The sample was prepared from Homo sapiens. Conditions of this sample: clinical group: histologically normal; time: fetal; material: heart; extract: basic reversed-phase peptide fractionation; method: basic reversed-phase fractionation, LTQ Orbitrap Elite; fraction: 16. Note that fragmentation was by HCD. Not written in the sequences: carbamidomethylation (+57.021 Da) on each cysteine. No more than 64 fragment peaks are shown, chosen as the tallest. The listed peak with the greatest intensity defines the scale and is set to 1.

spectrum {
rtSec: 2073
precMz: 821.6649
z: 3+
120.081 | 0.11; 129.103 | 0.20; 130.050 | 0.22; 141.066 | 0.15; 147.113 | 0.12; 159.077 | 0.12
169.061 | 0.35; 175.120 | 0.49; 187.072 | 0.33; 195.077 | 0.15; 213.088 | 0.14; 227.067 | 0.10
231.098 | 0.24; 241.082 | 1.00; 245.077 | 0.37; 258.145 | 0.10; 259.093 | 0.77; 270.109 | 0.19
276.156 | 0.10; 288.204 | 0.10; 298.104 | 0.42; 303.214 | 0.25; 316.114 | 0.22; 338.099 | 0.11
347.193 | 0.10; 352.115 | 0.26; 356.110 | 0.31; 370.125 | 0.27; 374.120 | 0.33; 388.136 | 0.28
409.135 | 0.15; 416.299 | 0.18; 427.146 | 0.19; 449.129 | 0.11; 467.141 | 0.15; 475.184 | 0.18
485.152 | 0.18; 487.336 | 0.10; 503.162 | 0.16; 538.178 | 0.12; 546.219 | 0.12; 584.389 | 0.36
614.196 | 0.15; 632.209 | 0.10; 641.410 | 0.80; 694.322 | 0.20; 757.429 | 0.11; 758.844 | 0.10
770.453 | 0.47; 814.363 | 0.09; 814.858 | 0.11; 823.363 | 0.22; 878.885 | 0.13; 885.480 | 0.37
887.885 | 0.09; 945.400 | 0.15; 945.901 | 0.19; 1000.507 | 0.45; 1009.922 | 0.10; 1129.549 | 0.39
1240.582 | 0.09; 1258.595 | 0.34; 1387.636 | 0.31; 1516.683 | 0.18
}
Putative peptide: EGEEEDEEEEEEDDEGPALKR (0.99)
Modifications: none
Chemical formula: C97H147N25O50
Theoretical neutral mass: 2461.9729 Da
Precursor mass error: +0.0 ppm
Share of listed intensity explained: 77%
Measured neutral mass: 2461.973 Da
Marked peaks:
a_2 159.077
b_2-H2O 169.061
y_1 175.120
b_2 187.072
ED-H2O internal 227.067
EE-CO internal 231.098
EE-H2O internal 241.082
ED internal 245.077
EE internal 259.093
b_3-H2O 298.104
y_2 303.214
b_3 316.114
EED-H2O internal 356.110
EEE-H2O internal 370.125
EED internal 374.120
EEE internal 388.136
y_3 416.299
b_4-H2O 427.146
y_4 487.336
EEED internal 503.162
y_5 584.389
y_6 641.410
y_12++ 694.322
y_13++ 758.844
y_7 770.453
y_14-H2O++ 814.363
y_14-NH3++ 814.858
y_14++ 823.363
y_15-H2O++ 878.885
y_8 885.480
y_15++ 887.885
y_16++ 945.400
y_16++ 13C 945.901
y_9 1000.507
y_17++ 1009.922
y_10 1129.549
y_11-H2O 1240.582
y_11 1258.595
y_12 1387.636
y_13 1516.683